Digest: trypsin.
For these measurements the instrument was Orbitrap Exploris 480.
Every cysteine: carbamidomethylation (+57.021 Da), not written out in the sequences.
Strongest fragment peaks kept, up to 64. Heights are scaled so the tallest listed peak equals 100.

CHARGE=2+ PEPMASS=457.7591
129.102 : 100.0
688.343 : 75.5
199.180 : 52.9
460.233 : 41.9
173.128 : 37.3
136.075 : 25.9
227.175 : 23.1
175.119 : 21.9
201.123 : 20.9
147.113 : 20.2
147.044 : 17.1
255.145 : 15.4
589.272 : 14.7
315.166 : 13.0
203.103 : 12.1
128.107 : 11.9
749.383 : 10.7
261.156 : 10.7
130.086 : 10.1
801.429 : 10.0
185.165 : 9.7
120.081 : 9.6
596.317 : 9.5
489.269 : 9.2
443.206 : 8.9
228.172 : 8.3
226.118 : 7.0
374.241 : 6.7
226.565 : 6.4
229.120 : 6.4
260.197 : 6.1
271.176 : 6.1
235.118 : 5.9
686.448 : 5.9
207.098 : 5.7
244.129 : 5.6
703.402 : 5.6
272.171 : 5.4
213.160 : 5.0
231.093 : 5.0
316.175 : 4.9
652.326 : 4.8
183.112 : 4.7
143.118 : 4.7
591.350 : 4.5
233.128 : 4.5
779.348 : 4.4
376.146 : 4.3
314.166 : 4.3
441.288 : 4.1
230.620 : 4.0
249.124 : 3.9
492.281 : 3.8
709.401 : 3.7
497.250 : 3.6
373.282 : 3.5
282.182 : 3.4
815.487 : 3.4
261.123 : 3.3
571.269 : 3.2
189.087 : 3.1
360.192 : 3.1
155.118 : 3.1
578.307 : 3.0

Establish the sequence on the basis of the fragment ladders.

With m/z 457.7591 and charge 2+, the precursor has a neutral mass of 913.504 Da.

The y ions, taken from the C-terminus, build up from water plus a proton (19.018):
y1 175.119: +156.101 = R
y(n) 460.233: +285.114 = a stretch that the mass alone does not identify
y(n) 589.272: +129.039 = E
y(n) 688.343: +99.071 = V
y(n) 801.429: +113.086 = L/I
Intact peptide (MH+) less the final y ion: 113.08 = L/I

So far the sequence reads LLVE{285.114}R, with masses in place of the unread parts. Read L as L or I.

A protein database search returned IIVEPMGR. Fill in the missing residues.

285.114 Da is PMG, whose residues add up to 285.115.
Its calculated mass is 913.506 Da, and the precursor gives 913.504.

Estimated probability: 99%
Interpreted peaks:
175.119  y1
199.180  a2
227.175  b2
230.620  y4 2+
443.206  y4-NH3
460.233  y4
571.269  y5-H2O
589.272  y5
688.343  y6
801.429  y7